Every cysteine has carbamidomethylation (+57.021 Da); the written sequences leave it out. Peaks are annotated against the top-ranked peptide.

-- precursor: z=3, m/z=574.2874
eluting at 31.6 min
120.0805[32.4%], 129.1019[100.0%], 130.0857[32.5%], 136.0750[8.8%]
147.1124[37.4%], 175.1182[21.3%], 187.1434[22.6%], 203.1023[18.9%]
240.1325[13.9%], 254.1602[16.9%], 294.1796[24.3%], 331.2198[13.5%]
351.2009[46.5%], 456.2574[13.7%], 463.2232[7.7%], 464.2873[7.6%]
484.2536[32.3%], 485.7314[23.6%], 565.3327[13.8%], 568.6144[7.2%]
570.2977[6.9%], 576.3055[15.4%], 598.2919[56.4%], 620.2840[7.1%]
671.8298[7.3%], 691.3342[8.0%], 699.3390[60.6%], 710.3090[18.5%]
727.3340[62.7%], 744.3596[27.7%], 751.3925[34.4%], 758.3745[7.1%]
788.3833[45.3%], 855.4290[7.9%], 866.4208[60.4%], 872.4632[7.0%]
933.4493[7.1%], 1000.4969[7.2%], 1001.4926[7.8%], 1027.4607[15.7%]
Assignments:
y1: 147.1124
y2: 294.1796
y3: 351.2009
y4: 464.2873
y5: 565.3327
y7: 751.3925
y8: 866.4208
b2: 254.1602
b4: 484.2536
b5: 598.2919
b6: 727.3340
b7: 855.4290
b8++: 485.7314
y1-H2O: 129.1019
y1-NH3: 130.0857
b6-NH3: 710.3090
b11-H2O++: 620.2840
a4: 456.2574
a5: 570.2977
a6: 699.3390
precursor-NH3+++: 568.6144
imm. F: 120.0805
ID: RPTENEKDGETIGFK
Estimated confidence: 99%
PTMs: none
Molecular formula: C73H117N21O27
Theoretical neutral mass: 1719.8428 Da
Cleavages seen: 11 of 14
Protein match: Protein 4.1 homolog,Cytoskeletal protein 4.1,Band 4.1-like protein 1,Band 4.1-like protein 2,Protein 4.1,Band 4.1-like protein 3 (MEDL_32026, A0A8S3SC82)
Residues: 460-474
Order not fixed by the main ion series: R1-P2, T3-E4, G9-E10

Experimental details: The biological source of the sample is Mytilus edulis. Conditions of this sample: material: digestive gland mitochondria; extract: phosphoprotein enrichment; treatment: normoxic control. The protease here was trypsin. What were the spectra measured on? Q Exactive.